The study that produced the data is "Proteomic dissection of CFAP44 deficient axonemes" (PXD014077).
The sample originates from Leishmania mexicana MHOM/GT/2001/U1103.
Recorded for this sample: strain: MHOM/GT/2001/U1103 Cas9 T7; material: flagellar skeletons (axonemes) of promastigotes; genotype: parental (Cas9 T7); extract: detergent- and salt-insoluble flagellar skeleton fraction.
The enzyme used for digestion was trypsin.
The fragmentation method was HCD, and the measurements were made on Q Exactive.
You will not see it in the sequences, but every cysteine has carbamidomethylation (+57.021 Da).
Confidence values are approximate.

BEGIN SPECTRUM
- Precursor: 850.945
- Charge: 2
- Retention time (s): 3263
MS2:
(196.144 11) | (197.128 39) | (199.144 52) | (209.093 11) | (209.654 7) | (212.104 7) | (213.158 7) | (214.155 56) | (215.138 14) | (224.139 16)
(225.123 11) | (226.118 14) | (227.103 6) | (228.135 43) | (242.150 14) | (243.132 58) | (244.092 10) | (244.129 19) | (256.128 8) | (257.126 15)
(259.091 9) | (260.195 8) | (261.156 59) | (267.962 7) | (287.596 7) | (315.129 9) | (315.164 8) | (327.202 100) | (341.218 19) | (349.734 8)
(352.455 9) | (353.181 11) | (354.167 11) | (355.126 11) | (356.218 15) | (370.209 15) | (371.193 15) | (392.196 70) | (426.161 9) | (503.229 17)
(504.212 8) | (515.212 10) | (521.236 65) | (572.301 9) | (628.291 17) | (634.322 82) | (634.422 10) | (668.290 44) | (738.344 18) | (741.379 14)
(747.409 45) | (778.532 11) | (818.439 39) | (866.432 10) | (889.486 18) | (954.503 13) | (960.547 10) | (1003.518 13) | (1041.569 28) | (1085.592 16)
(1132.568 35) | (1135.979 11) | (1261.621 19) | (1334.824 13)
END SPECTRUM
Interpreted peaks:
y2 261.156
y3 392.196
y4 521.236
y5 634.322
y6 747.409
y7 818.439
y8 889.486
y9 1003.518
y10 1132.568
y11 1261.621
b2 199.144
b3 327.202
b9 954.503
y2-NH3 244.129
y4-H2O 503.229
y4-NH3 504.212
b8-NH3 866.432
int(QL-CO) 214.155
int(LE-CO) 215.138
int(LE-H2O) 225.123
int(VQ) 228.135
int(QL) 242.150
int(LE) 243.132
int(EN) 244.092
int(NAA) 257.126
int(EE) 259.091
int(ENA) 315.129
int(VQL) 341.218
int(QLE-H2O) 353.181
int(ILE) 356.218
int(NAAI) 370.209
int(QLE) 371.193
Proposed sequence: VVQLEENAAILEMNK
Chance of being right: 99%
Modified residues: none; Calculated monoisotopic mass: 1699.8815 Da; Matched intensity: 70%; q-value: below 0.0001; Order not fixed by the main ion series: N14-K15